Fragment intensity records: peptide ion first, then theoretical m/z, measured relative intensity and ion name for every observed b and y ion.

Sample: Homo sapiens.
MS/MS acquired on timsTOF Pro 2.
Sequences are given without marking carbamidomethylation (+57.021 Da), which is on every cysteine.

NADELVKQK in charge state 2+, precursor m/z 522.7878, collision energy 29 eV
• 615.42; 100 "y5"
• 859.49; 87 "y7"
• 502.33; 76 "y4"
• 430.16; 71 "b4"
• 403.27; 70 "y3"
• 301.11; 60 "b3"
• 275.17; 41 "y2"
• 642.31; 26 "b6"
• 543.24; 23 "b5"
• 744.46; 20 "y6"
• 930.53; 14 "y8"
• 898.46; 6 "b8"

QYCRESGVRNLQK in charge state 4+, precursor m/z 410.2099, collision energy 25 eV
• 407.75; 100 "y7^2"
• 451.26; 71 "y8^2"
• 1030.56; 69 "y9"
• 682.33; 64 "b11^2"
• 441.18; 58 "b7^2"
• 608.26; 58 "b4"
• 673.85; 47 "y11^2"
• 452.16; 39 "b3"
• 814.49; 30 "y7"

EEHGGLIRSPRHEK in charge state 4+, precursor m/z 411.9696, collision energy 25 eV
• 596.85; 100 "y10^2"
• 625.36; 98 "y11^2"
• 616.83; 69 "b11^2"
• 396.15; 65 "b3"
• 569.32; 65 "y4"
• 753.40; 36 "y6"
• 413.21; 20 "y3"

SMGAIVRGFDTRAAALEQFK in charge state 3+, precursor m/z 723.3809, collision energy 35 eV
• 873.95; 100 "b17^2"
• 937.98; 76 "b18^2"
• 567.82; 73 "y10^2"
• 975.53; 69 "y18^2"
• 1041.05; 69 "y19^2"
• 717.37; 57 "b14^2"
• 806.44; 56 "y7"
• 919.48; 56 "b9"
• 809.43; 52 "b16^2"
• 1034.51; 51 "b10"
• 727.38; 43 "y13^2"
• 1011.51; 20 "b19^2"
• 422.24; 16 "y3"